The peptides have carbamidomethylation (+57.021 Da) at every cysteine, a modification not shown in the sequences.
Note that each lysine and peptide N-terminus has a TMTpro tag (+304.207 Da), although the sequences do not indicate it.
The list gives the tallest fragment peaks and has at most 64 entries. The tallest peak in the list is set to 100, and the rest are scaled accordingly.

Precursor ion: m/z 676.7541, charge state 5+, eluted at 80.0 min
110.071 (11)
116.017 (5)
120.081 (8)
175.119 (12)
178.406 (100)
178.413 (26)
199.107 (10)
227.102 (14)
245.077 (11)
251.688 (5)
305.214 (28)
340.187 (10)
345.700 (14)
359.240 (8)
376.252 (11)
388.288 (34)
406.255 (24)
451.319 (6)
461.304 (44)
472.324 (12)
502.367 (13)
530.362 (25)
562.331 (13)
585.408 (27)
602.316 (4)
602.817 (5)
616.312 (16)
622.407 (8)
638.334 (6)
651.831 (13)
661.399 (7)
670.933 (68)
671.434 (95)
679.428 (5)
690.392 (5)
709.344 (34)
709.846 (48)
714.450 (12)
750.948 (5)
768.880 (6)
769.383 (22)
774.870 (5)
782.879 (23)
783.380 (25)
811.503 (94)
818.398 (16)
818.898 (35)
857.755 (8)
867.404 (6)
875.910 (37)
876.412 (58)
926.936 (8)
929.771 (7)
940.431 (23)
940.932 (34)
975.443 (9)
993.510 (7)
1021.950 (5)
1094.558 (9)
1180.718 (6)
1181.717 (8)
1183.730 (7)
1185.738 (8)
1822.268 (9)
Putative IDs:
- AWVW[+31.9898]NTHADFADECPKPELLAIR (prob. 90%)
Chemical formula: C141[13C]14H233N35[15N]4O43S | Calculated monoisotopic mass: 3378.7316 Da | Precursor mass error: +0.7 ppm | Bond coverage: 20 of 22 | Protein match: Ran-specific GTPase-activating protein (RANBP1, P43487) | Protein positions: 119-141 | Taxon: Homo sapiens | Precursor neutral mass: 3378.734 Da | Stretches of unproven order: W4-N5, A21-I22
Assigned peaks: y1+ = 175.119, y3+ = 359.240, y4+ = 472.324, y5+ = 585.408, y6+ = 714.450, y7+ = 811.503, y7++ = 406.255, y8++ = 622.407, y9++ = 670.933, y10++ = 750.948, b1+ = 376.252, b2+ = 562.331, b3+ = 661.399, b5+ = 993.510, b6+ = 1094.558, b7++ = 616.312, b8++ = 651.831, b9++ = 709.344, b10++ = 782.879, b11++ = 818.398, b12++ = 875.910, b13++ = 940.431, b12-NH3++ = 867.404, int. PEL = 340.187, int. CPK = 690.392, H immonium = 110.071, F immonium = 120.081, intact tag = 305.214, y9++ isotope = 671.434, b9++ isotope = 709.846, b10++ isotope = 783.380, b12++ isotope = 876.412, b13++ isotope = 940.932

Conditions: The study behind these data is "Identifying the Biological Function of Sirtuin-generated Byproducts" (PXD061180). The sample was prepared from Homo sapiens. Sample details: strain: HCT116; material: cell lysate; extract: soluble fraction after 48-58 °C heat gradient; multiplexed treatments: water control, O-acetyl-ADP-ribose, ADP-ribose, nicotinamide, NAD, AMP (1 mM each). enzyme=trypsin. Acquired on Orbitrap Fusion Lumos with HCD.